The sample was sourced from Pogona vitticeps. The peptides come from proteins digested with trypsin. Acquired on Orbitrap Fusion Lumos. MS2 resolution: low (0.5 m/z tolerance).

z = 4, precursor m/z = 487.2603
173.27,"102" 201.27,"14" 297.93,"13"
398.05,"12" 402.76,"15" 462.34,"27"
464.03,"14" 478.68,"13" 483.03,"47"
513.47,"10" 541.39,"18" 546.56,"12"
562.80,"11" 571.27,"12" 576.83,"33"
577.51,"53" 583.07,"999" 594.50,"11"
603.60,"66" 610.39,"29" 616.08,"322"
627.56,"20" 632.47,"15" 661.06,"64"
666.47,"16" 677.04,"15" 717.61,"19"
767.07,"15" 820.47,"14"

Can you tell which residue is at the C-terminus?
Arginine, written R.

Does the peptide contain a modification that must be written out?
No, there is none to report.

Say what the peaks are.
661.06 -> y11++; 583.07 -> y15+++; 616.08 -> y16+++; 173.27 -> a2; 483.03 -> prec-H2O++++

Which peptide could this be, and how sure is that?
TVGRVIDNDRPEGSKFR
Probability: 0.99

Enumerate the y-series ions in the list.
y11, y15 and y16.